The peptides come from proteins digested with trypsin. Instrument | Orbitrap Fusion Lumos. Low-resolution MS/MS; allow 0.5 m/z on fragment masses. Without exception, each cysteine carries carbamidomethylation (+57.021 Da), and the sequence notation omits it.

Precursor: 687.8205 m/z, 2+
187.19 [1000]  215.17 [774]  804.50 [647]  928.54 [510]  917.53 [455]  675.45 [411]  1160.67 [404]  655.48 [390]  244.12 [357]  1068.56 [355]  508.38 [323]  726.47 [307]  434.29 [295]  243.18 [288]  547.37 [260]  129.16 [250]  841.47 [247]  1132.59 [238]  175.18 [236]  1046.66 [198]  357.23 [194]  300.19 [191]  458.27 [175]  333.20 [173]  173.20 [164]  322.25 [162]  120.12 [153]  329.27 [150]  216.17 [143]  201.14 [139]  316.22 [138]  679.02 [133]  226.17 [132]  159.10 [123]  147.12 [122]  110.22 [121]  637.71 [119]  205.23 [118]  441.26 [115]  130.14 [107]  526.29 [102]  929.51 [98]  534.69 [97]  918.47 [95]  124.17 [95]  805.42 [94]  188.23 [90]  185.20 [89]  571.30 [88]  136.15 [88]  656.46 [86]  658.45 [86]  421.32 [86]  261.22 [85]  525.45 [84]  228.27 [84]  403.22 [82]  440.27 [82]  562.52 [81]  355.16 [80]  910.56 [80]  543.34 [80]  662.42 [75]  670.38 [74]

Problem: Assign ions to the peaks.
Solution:
175.18  y1+
322.25  y2+
421.32  y3+
508.38  y4+
655.48  y5+
726.47  y6+
841.47  y7+
928.54  y8+
1132.59  y10+
243.18  b2+
300.19  b3+
403.22  y3-H2O+
910.56  y8-H2O+
215.17  a2+
679.02  precursor-H2O++
120.12  F immonium
656.46  y5+ 13C
929.51  y8+ 13C

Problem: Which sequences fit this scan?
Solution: LEGM(ox)SDAFSVFR
Confidence: high, 99%

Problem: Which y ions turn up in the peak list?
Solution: y1, y2, y3, y4, y5, y6, y7, y8 and y10.

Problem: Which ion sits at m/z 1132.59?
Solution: Assignment for m/z 1132.59: y10+, i.e. the last 10 residues (GMSDAFSVFR), charge 1+.